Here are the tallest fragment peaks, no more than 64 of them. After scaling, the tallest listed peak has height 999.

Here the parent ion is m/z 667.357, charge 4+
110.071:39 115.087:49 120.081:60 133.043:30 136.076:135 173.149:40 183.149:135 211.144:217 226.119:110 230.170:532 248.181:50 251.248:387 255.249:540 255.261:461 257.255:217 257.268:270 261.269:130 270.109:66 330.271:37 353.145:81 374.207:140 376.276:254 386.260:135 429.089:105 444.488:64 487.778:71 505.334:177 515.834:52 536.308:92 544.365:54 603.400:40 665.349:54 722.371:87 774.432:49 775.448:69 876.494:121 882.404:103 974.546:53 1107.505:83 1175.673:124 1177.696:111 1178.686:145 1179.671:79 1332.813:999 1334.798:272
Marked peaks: 230.170 [whole tag], 376.276 [y1], 505.334 [b2], 136.076 [Y immonium], 882.404 [y5], 536.308 [y2], 722.371 [y4], 1107.505 [y7], 487.778 [b7++], 120.081 [F immonium], 665.349 [y3], 974.546 [b7], 774.432 [b5], 133.043 [C(cam) immonium]
What it could be:
1. FK(+229.16)PGDTVIPLYVPQC(+57.02)GEC(+57.02)K(+229.16) [99%]
Intensity explained: 25%
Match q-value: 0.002
Species: Cyprinodon variegatus
Measured neutral mass: 2665.399 Da
Order not shown by the fragments: F1-K2, P3-D5, T6-V7, I8-V12, P13-Q14

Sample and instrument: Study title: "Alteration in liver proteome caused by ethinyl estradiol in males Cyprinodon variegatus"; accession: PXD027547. Material from Cyprinodon variegatus was analysed. Recorded for this sample: run type: fraction series; material: liver; sex: male; TMT mix: 5 ethinyl estradiol 100 ng/L pools and 5 solvent control (DMSO) pools; time: 7 days exposure. Enzyme: trypsin. Run on LTQ Orbitrap Elite.